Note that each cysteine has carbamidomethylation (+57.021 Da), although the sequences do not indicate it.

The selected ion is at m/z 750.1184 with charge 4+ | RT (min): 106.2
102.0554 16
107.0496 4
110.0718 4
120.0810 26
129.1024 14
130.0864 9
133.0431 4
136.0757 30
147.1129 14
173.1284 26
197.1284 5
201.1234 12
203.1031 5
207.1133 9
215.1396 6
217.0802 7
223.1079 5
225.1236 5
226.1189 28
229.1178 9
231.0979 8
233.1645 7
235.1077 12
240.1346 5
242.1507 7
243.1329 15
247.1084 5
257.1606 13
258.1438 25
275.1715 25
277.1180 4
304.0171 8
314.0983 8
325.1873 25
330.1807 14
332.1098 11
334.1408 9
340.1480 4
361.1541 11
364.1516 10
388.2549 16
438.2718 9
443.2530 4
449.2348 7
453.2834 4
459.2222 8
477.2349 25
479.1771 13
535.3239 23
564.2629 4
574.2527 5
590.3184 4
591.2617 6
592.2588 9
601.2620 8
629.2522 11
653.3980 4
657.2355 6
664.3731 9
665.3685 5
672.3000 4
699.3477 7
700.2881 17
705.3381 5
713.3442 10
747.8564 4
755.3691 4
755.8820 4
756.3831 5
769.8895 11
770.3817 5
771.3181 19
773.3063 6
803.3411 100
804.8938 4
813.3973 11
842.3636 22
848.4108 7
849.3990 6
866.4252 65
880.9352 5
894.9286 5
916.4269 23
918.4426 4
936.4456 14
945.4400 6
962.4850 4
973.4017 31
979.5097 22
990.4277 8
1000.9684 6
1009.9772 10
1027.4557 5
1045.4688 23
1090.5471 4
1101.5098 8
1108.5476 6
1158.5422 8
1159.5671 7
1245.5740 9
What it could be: {"SICMHAAAMKPQVLSYTELDSEFIQK": "high"}
Formula: C131H209N33O41S3
Theoretical neutral mass: 2996.4446 Da
Mass error: -0.0 ppm
Explained intensity: 66%
Bond coverage: 19 of 25
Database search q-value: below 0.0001
Protein: Elongation factor Ts (tsf, A0AAI8QG51)
Species: Helicobacter cinaedi
Observed mass: 2996.444 Da
Residues whose order the peaks leave open: S1-I2, M4-H5, P11-V13, D20-S21
Peak labels:
866.4252	y_7
973.4017	b_9
136.0757	imm(Y)
226.1189	int PQ
173.1284	a_2
120.0810	imm(F)
477.2349	int SEFI
275.1715	y_2
258.1438	y_2-NH3
325.1873	int PQV
535.3239	y_4
979.5097	y_8
842.3636	b_8
700.2881	b_6
388.2549	y_3
102.0554	imm(E)
243.1329	int EL
129.1024	y_1-H2O
147.1129	y_1
936.4456	b_17-H2O++
479.1771	int DSEF
257.1606	y_2-H2O
201.1234	b_2
813.3973	b_15++
629.2522	b_5
332.1098	int DSE
769.8895	b_14++
361.1541	b_3
1009.9772	b_18++
364.1516	int SEF
713.3442	b_13++
130.0864	y_1-NH3
664.3731	y_5
229.1178	int LD
438.2718	int PQVL
314.0983	int DSE-H2O
1158.5422	b_21-H2O++
231.0979	int TE
601.2620	a_5
1101.5098	b_10
242.1507	int IQ
848.4108	y_7-H2O
217.0802	int SE
215.1396	int EL-CO
849.3990	y_7-NH3
591.2617	b_11-NH3++
1000.9684	b_18-H2O++
1108.5476	y_9
203.1031	int TE-CO
225.1236	int EL-H2O
894.9286	b_16++
133.0431	imm(C(cam))
962.4850	y_8-NH3
804.8938	b_15-NH3++
672.3000	a_6
1090.5471	y_9-H2O
110.0718	imm(H)
277.1180	int EF
453.2834	int KPQV

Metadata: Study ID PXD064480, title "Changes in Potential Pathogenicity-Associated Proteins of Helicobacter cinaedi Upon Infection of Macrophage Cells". The sample was prepared from Helicobacter cinaedi CCUG 18818 = ATCC BAA-847. Sample conditions: strain: ATCC BAA-847. enzyme=trypsin. Recorded on Q Exactive HF.